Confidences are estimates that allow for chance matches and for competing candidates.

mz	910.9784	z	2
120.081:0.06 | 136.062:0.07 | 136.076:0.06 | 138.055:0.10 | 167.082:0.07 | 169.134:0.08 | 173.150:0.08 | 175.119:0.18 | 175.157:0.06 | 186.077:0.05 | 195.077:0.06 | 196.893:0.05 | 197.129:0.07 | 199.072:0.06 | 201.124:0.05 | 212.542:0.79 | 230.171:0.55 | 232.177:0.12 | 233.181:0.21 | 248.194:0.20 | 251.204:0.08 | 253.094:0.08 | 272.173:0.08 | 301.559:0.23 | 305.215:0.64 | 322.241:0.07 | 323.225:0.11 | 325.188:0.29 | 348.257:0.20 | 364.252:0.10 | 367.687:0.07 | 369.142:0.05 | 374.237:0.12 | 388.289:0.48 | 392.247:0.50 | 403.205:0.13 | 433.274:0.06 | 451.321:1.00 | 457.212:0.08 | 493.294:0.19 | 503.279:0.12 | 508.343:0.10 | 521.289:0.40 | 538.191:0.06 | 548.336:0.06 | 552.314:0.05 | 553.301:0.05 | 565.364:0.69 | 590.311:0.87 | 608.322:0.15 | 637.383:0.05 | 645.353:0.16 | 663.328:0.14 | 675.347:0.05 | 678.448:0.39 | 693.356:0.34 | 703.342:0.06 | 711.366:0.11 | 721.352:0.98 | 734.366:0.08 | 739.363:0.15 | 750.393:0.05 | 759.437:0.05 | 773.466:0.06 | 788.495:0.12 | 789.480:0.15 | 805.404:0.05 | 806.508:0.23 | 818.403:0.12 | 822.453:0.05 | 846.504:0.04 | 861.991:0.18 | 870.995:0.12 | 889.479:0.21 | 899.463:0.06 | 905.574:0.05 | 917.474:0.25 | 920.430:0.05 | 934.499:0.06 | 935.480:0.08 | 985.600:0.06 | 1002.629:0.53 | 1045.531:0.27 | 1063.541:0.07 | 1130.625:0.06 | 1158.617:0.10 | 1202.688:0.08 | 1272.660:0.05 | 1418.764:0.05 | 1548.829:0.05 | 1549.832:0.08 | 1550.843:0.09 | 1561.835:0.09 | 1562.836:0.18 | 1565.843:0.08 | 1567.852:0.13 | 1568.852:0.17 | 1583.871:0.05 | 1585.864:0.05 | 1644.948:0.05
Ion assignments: 451.321 [y1 +K[TMTpro]]; 565.364 [y2 +N]; 678.448 [y3 +L]; 806.508 [y4 +Q]; 905.574 [y5 +V]; 1002.629 [y6 +P]; 392.247 [b1 +[TMTpro]-S]; 521.289 [b2 +E]; 548.336 [y2-NH3]; 788.495 [y4-H2O]; 789.480 [y4-NH3]; 985.600 [y6-NH3]; 1202.688 [y8-H3PO4]; 503.279 [b2-H2O]; 590.311 [b3-H3PO4]; 721.352 [b4-H3PO4]; 818.403 [b5-H3PO4]; 917.474 [b6-H3PO4]; 1045.531 [b7-H3PO4]; 1158.617 [b8-H3PO4]; 1272.660 [b9-H3PO4]; 364.252 [a1]; 493.294 [a2]; 861.991 [precursor-H3PO4++]; 169.134 [int. PV-CO]; 197.129 [int. PV]; 325.188 [int. PVQ]; 552.314 [int. PVQLN]; 305.215 [tag ion]
Proposed peptide: [TMTpro]-SES[Phospho]MPVQLNK[TMTpro]
P(correct): 0.99
Not ruled out: -
Chemical formula: C63[13C]14H132N15[15N]4O26PS; Calculated mass: 1819.9400 Da; Error: +1.2 ppm; Share of listed intensity explained: 51%; Backbone bonds with an ion: 8 of 9; Protein: TBC1 domain family member 5 (Tbc1d5, Q80XQ2); Position in protein: 544-553; Precursor neutral mass: 1819.942 Da

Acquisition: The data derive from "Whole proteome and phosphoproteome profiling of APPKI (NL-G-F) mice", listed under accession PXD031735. Sample source (organism): Mus musculus. The sample: material: brain. Enzyme: trypsin. These are HCD spectra acquired on Q Exactive HF.